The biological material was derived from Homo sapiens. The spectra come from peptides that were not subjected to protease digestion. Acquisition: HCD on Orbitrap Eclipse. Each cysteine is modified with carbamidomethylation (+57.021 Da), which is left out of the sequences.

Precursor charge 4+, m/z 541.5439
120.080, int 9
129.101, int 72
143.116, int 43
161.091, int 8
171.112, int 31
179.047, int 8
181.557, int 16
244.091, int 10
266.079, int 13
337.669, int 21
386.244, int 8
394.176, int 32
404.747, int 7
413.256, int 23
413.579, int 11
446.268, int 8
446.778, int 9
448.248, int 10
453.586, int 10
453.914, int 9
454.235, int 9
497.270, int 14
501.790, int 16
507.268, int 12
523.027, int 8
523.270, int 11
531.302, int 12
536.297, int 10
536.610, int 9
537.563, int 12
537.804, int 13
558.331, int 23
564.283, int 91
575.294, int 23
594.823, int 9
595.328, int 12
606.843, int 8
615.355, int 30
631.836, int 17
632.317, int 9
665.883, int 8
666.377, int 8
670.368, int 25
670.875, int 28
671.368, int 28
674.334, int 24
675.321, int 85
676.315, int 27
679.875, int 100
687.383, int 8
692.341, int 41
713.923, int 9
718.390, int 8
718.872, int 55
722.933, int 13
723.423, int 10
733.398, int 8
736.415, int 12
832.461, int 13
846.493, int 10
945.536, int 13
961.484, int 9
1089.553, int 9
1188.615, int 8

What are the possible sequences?
AVVKKGGSFQLNELQGLKSC, confident

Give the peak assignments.
immonium F (120.080), a2 (143.116), b2 (171.112), y1 (179.047), int. NE (244.091), y2 (266.079), y6-H2O^2+ (337.669), y3 (394.176), b13^3+ (453.586), b10^2+ (501.790), y4 (507.268), b11^2+ (558.331), y5 (564.283), b12-NH3^2+ (606.843), b12^2+ (615.355), b13-H2O^2+ (670.875), b13-NH3^2+ (671.368), y6-H2O (674.334), y6-NH3 (675.321), b13^2+ (679.875), y6 (692.341), y12^2+ (718.872), b14^2+ (736.415)